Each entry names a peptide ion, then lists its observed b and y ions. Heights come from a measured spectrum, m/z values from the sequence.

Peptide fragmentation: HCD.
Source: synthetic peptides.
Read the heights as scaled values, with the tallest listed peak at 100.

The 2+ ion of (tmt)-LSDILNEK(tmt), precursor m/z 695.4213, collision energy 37
343.254 46 b1
376.276 83 y1
430.286 21 b2
505.318 15 y2
545.313 100 b3
619.361 29 y3
658.397 33 b4
732.445 31 y4
771.481 25 b5
845.529 33 y5
885.524 15 b6
960.556 11 y6
1014.567 12 b7
1047.588 31 y7

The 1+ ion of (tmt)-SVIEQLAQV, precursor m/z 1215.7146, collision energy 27
246.145 1 y2
317.202 5 b1
416.271 18 b2
529.355 27 b3
558.325 2 y5
658.397 41 b4
786.456 69 b5
899.540 100 b6
970.577 90 b7
1098.636 67 b8

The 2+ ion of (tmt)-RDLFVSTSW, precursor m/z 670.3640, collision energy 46
205.097 100 y1
292.129 39 y2
381.229 52 b4++
386.271 31 b1
430.763 20 b5++
474.279 13 b6++
501.298 43 b2
614.382 35 b3
761.451 64 b4
860.519 8 b5
947.551 6 b6

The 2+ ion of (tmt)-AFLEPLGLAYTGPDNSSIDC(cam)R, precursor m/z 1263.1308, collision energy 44
175.119 16 y1
301.207 92 b1
335.150 100 y2
448.276 92 b2
450.177 4 y3
561.360 38 b3
563.261 1 y4
650.293 3 y5
690.402 38 b4
737.325 4 y6
787.455 6 b5
851.368 20 y7
900.539 4 b6
957.561 9 b7
1063.447 2 y9
1070.645 3 b8
1120.469 3 y10
1141.682 1 b9
1221.516 2 y11
1384.580 2 y12
1455.617 1 y13
1835.859 2 y17

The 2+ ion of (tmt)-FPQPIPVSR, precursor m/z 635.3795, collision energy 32
175.119 15 y1
262.151 2 y2
377.239 74 b1
447.264 3 y8++
458.272 12 y4
474.291 2 b2
571.356 1 y5
602.350 22 b3
668.409 24 y6
699.403 2 b4
796.468 3 y7
812.487 20 b5
893.520 100 y8
1008.608 3 b7
1095.640 4 b8

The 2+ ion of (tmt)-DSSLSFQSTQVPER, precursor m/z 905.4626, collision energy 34
175.119 89 y1
304.162 4 y2
345.197 100 b1
401.214 100 y3
432.229 33 b2
500.283 22 y4
519.261 52 b3
628.341 10 y5
632.345 44 b4
719.377 44 b5
729.389 10 y6
816.421 20 y7
866.446 23 b6
944.480 14 y8
994.504 21 b7
1081.536 8 b8
1091.548 11 y9
1178.580 20 y10
1182.584 6 b9
1291.664 7 y11
1310.643 13 b10
1378.696 6 y12
1409.711 11 b11
1465.728 12 y13
1635.806 2 b13

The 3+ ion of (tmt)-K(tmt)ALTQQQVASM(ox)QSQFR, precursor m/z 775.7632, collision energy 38
175.119 21 y1
294.218 8 b1++
322.187 6 y2
329.736 23 b2++
386.278 37 b3++
436.802 37 b4++
450.246 5 y3
500.831 55 b5++
537.278 13 y4
564.861 89 b6++
587.428 14 b1
628.890 100 b7++
658.465 12 b2
663.317 3 y11++
665.337 14 y5
678.424 32 b8++
713.943 19 b9++
757.459 6 b10++
771.549 13 b3
812.372 2 y6
872.597 10 b4
899.404 6 y7
970.441 13 y8
1000.656 13 b5
1069.510 7 y9
1128.714 10 b6
1197.568 2 y10
1256.773 3 b7

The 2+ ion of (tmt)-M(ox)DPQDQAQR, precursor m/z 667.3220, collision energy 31
175.119 10 y1
303.178 1 y2
377.206 4 b1
492.233 52 b2
502.273 52 y4
617.300 2 y5
717.344 3 b4
832.371 23 b5
842.411 100 y7
957.438 6 y8
960.429 3 b6
1031.467 3 b7
1159.525 3 b8

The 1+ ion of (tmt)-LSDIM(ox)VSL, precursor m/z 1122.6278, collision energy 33
343.254 20 b1
430.286 11 b2
545.313 100 b3
658.397 45 b4
805.433 27 b5
904.501 13 b6
991.533 6 b7